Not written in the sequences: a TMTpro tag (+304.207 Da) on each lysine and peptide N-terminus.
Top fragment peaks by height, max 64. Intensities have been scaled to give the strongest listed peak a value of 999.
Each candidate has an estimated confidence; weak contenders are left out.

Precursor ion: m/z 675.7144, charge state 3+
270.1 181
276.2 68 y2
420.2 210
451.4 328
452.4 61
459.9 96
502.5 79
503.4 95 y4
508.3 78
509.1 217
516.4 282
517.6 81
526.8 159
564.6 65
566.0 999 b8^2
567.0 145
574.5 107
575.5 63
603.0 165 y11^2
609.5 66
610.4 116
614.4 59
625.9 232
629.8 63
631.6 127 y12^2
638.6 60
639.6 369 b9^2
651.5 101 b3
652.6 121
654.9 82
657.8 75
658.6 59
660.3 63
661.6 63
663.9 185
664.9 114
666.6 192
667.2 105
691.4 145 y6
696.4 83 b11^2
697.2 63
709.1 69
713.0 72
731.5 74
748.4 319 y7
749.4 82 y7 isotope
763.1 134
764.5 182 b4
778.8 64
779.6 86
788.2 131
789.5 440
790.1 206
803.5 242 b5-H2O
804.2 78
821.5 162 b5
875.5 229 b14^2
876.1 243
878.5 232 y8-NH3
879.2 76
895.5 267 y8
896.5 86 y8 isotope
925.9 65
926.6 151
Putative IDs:
- AQFIGPLVFGGMNLTR	almost certain, 99%
Modifications: only the fixed ones
Elemental formula: C87[13C]7H150N22[15N]2O23S
Monoisotopic mass: 2024.1202 Da
Precursor mass error: +0.6 ppm
Explained intensity: 41%
Bond coverage: 9 of 15
From protein: Phosducin-like protein 3 (PDCL3, Q9H2J4)
Order not shown by the fragments: A1-F3, P6-V8, N13-L14, T15-R16

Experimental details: Sampled organism(s): Homo sapiens. Trypsin digestion with RapiGest, TMTpro 16plex labelling, C18 SPE, Accucore150 column 180 min gradient, Orbitrap Fusion Lumos, MS3 TMT with real-time search. Conditions of this sample: strain: HEK293T; material: cultured cells; extract: AHA-labelled newly synthesized proteins, streptavidin enrichment. Digestion protease: trypsin. Instrument used: Orbitrap Fusion Lumos. Fragmentation used: CID. Fragments were measured at unit resolution, so match them within 0.5 m/z.